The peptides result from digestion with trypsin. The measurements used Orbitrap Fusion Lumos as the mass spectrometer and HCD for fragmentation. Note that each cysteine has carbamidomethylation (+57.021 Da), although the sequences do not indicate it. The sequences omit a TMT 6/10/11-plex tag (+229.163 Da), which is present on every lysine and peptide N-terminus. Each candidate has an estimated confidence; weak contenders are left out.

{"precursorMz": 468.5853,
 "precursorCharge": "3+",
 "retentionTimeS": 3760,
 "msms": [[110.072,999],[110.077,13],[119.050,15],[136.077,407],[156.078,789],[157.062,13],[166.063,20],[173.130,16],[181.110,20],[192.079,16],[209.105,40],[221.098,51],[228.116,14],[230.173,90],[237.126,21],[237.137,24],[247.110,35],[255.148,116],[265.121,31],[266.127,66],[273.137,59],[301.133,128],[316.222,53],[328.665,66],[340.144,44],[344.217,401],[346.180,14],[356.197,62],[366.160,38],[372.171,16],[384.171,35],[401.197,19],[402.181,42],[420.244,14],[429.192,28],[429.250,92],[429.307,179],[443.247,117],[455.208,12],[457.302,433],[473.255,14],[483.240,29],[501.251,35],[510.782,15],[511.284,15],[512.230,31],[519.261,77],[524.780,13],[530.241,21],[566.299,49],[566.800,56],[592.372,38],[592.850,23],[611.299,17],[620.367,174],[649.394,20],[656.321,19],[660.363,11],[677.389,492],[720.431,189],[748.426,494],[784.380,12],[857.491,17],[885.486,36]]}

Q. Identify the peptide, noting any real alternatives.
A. NLYGAHYTVH, 0.99

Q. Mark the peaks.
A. 110.072: H immonium | 156.078: y1 | 748.426: b5 | 677.389: b4 | 457.302: b2 | 136.077: Y immonium | 344.217: b1 | 720.431: a5 | 429.307: a2 | 620.367: b3 | 301.133: internal-HY | 443.247: b6++ | 255.148: y2 | 230.173: tag ion | 519.261: y4 | 328.665: y5++ | 266.127: internal-GAH | 356.197: y3 | 273.137: internal-HY-CO | 566.800: b8-H2O++ 13C | 316.222: a1 | 566.299: b8-H2O++ | 402.181: internal-HYT | 209.105: internal-AH | 592.372: a3 | 885.486: b6 | 501.251: y4-H2O | 247.110: internal-YT-H2O | 384.171: internal-HYT-H2O | 265.121: internal-YT | 429.192: internal-YGAH | 237.137: y2-H2O | 237.126: internal-YT-CO | 181.110: internal-AH-CO | 649.394: a4 | 656.321: y5 | 857.491: a6 | 372.171: internal-AHY | 524.780: b7++ | 784.380: y7 | 660.363: b4-NH3

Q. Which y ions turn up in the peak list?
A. y1, y2, y3, y4, y5 and y7.

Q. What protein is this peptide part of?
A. DNA polymerase III PolC-type (polC, B8FYI4), residues 141 to 150.

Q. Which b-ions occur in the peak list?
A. b1, b2, b3, b4, b5, b6 and b7.

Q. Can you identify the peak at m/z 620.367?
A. The ion b3 accounts for m/z 620.367: the first 3 residues (NLY), charge 1+.